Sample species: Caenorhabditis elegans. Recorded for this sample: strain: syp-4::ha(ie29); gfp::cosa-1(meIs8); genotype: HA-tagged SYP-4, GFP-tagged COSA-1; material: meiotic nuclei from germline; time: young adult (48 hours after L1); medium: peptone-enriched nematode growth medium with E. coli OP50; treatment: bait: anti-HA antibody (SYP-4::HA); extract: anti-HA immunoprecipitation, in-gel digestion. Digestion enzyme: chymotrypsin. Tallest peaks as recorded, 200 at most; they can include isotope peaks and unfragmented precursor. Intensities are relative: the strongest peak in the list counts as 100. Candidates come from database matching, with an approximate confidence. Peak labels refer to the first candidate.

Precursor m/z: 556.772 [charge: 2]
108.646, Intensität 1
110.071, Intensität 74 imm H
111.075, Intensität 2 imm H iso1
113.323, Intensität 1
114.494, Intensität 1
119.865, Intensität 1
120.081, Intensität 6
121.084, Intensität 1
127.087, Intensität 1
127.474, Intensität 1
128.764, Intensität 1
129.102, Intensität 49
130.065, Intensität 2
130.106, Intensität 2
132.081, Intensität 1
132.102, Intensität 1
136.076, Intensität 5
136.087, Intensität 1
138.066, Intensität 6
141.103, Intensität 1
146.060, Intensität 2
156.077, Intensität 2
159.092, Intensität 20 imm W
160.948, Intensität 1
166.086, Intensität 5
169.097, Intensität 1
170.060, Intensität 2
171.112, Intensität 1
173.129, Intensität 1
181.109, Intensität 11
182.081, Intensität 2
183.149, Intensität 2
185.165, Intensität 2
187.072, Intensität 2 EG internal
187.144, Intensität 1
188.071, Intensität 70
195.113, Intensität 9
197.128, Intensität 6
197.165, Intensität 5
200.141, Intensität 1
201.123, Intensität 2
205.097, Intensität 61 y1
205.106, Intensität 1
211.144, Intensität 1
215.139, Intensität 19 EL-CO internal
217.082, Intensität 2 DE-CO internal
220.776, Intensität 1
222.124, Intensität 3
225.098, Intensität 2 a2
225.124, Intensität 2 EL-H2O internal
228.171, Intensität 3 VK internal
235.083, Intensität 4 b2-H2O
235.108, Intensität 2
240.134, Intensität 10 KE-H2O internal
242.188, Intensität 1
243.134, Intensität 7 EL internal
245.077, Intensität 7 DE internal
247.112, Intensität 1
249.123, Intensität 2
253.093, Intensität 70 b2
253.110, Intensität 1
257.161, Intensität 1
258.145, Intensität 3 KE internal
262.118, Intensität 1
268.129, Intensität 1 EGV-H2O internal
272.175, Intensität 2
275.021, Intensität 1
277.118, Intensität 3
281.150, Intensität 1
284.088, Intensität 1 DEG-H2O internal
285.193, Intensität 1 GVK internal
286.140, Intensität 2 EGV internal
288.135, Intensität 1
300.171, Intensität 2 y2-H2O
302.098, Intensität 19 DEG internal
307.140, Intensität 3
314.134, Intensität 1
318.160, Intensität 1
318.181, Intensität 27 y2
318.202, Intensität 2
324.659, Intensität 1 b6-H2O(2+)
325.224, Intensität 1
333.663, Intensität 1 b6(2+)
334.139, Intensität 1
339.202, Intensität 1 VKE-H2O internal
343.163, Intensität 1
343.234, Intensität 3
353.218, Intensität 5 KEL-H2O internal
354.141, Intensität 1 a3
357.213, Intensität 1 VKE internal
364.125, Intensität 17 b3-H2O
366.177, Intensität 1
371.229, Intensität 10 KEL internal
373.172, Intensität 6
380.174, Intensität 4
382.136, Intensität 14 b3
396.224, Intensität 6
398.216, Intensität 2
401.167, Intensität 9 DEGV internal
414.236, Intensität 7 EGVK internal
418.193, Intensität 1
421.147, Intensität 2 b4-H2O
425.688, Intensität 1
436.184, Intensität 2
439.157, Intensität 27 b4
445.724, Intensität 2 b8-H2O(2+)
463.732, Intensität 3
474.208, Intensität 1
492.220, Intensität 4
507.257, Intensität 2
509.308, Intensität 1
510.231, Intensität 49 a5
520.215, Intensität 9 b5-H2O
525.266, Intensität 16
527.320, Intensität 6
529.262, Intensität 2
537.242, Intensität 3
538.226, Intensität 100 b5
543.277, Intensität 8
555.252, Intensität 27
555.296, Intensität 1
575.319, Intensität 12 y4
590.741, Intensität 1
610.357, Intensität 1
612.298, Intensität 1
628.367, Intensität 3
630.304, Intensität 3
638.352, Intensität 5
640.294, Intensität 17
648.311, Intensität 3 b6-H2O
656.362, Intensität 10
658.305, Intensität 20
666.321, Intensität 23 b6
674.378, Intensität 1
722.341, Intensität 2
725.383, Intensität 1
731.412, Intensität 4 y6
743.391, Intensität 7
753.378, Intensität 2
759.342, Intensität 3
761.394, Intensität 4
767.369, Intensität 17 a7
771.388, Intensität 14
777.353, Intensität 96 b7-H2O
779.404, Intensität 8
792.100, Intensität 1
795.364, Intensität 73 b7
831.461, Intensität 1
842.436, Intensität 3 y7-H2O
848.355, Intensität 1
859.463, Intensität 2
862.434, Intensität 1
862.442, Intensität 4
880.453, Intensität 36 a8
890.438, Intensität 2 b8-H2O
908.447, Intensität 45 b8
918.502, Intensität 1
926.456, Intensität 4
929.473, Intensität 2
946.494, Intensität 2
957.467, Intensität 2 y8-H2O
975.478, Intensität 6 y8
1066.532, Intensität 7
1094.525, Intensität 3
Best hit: HDEGVKELW
How sure: 0.99
Chemical formula: C50H73N13O16 | Intensity explained: 66% | Cleavages seen: 8 of 8 | Source protein: Threonylcarbamoyladenosine tRNA methylthiotransferase (Y92H12BL.1, Q8MXQ7) | Position in protein: 107-115 | Species: Caenorhabditis elegans